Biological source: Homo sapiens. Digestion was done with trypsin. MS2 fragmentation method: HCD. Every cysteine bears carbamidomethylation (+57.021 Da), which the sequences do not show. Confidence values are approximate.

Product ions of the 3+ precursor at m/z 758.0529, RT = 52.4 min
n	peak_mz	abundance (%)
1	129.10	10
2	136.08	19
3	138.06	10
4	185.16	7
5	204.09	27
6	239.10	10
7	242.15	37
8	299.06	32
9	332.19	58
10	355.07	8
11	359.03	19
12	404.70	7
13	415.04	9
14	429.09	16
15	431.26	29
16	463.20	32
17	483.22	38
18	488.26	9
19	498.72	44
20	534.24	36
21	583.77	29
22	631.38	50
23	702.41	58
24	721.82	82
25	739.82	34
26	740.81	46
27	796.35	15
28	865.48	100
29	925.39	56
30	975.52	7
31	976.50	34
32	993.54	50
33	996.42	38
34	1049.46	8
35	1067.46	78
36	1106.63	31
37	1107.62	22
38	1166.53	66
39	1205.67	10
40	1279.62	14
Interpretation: (-17.03)-QQKDPSEEAAVLQYASLVGQK
Reliability: 0.99
PTMs: cyclisation to pyroglutamate on the N-terminus | Chemical formula: C99H158N26O35 | Intensity explained: 74% | Bond coverage: 12 of 20 | Source protein: Arginyl-tRNA--protein transferase 1 (ATE1, O95260) | Protein's organism: Homo sapiens
Peaks accounted for: 129.10 -> y(1)-H2O, 136.08 -> imm. Y, 242.15 -> int LQ, 332.19 -> y(3), 431.26 -> y(4), 463.20 -> b(8)++, 483.22 -> b(4), 488.26 -> y(9)-H2O++, 498.72 -> b(9)++, 534.24 -> b(10)++, 583.77 -> b(11)++, 631.38 -> y(6), 702.41 -> y(7), 796.35 -> b(7), 865.48 -> y(8), 925.39 -> b(8), 975.52 -> y(9)-H2O, 976.50 -> y(9)-NH3, 993.54 -> y(9), 996.42 -> b(9), 1049.46 -> b(10)-H2O, 1067.46 -> b(10), 1106.63 -> y(10), 1166.53 -> b(11), 1205.67 -> y(11), 1279.62 -> b(12)